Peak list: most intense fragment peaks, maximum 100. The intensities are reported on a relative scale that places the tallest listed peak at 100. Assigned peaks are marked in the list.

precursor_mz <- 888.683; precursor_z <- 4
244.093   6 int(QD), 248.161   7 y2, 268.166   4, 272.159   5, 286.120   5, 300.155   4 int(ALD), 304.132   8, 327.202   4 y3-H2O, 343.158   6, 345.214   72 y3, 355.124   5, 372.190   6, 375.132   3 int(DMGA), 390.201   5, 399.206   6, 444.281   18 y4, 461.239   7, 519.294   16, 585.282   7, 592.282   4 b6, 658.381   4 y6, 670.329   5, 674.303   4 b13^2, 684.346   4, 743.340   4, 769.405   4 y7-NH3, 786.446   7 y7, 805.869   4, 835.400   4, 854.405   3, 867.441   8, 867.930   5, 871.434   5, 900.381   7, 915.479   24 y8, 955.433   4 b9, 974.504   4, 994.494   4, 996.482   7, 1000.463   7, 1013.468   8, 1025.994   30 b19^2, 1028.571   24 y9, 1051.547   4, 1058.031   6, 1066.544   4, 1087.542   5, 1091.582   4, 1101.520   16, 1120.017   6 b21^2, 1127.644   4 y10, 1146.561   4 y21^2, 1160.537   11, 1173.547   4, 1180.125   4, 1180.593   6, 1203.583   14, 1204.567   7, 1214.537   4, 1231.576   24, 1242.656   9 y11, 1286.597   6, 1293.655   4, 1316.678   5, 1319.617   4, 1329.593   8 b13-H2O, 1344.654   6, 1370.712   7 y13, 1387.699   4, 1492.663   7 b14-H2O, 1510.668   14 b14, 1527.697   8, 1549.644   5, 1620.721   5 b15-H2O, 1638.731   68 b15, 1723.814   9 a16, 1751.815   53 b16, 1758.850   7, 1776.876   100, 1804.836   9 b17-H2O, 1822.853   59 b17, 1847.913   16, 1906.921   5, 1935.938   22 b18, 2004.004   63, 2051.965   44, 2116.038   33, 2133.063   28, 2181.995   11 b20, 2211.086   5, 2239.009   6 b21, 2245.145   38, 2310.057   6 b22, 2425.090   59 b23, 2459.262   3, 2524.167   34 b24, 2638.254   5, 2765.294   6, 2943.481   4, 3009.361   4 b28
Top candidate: GASGYRPEHTFGSYQLALDMGADVIEQDVVPTK
Match confidence: 99%
Formula: C156H239N41O52S | Calculated mass: 3550.7038 Da | Explained intensity: 48% | Source protein: glycerophosphodiester phosphodiesterase (glpQ3, A0ABY3ZBL2) | Location: 57-89 | Observed mass: 3550.703 Da | Order not shown by the fragments: G1-R6, P7-H9, T10-G12, T32-K33

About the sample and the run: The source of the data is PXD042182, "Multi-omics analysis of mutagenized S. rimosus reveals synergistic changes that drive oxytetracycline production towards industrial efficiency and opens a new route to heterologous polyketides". Origin (species): Streptomyces rimosus subsp. rimosus. Experimental condition: material: cells. The proteins were cleaved with trypsin. For these measurements the instrument was Q Exactive HF. Multiply charged fragments may be listed at their singly charged m/z, since the data were charge-deconvoluted.